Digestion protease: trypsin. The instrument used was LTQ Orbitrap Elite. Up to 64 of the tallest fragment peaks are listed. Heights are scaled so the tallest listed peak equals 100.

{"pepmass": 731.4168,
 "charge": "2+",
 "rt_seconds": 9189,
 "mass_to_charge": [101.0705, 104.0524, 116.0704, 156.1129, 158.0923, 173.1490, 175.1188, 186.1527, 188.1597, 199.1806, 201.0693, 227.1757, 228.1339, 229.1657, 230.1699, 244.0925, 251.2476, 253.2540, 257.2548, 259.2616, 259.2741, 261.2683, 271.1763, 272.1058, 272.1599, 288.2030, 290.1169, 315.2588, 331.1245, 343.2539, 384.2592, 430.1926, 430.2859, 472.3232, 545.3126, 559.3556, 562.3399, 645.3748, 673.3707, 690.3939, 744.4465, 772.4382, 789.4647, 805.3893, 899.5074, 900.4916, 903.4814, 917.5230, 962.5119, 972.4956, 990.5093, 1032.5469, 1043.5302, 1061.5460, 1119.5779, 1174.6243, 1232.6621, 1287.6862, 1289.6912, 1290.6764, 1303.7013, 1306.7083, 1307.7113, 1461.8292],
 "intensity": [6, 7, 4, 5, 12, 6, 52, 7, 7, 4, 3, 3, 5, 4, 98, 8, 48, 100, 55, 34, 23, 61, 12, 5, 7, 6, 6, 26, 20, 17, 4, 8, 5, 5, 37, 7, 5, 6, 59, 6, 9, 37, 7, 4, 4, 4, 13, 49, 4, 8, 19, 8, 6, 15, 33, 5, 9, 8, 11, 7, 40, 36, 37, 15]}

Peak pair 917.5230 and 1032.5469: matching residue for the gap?
Peak-to-peak difference 115.0239; matches aspartate (D), residue mass 115.0269.

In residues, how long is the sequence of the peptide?
Length: 11 residues.

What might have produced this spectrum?
[+229.1629]-ISDQVMSALLR
Confidence: 0.99

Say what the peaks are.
{"Q immonium": 101.0705, "M immonium": 104.0524, "y1-NH3": 158.0923, "y1": 175.1188, "intact tag": 230.1699, "y2-NH3": 271.1763, "internal-MSA-H2O": 272.1058, "internal-SAL": 272.1599, "y2": 288.2030, "internal-MSA": 290.1169, "a1": 315.2588, "internal-SDQ": 331.1245, "b1": 343.2539, "y3-NH3": 384.2592, "internal-SDQV": 430.1926, "b2": 430.2859, "y4": 472.3232, "b3": 545.3126, "y5": 559.3556, "a4": 645.3748, "b4": 673.3707, "y6": 690.3939, "a5": 744.4465, "b5": 772.4382, "y7": 789.4647, "y8-H2O": 899.5074, "y8-NH3": 900.4916, "b6": 903.4814, "y8": 917.5230, "a7": 962.5119, "b7-H2O": 972.4956, "b7": 990.5093, "y9": 1032.5469, "b8-H2O": 1043.5302, "b8": 1061.5460, "y10": 1119.5779, "b9": 1174.6243, "precursor": 1461.8292}

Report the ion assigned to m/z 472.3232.
Assignment for m/z 472.3232: y4, i.e. the last 4 residues (ALLR), charge 1+.

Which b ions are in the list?
b1, b2, b3, b4, b5, b6, b7, b8 and b9.

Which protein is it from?
Importin N-terminal domain-containing protein (MGAL_10B008018, A0A8B6EVV6), residues 718 to 728.

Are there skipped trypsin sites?
Missed sites: 0.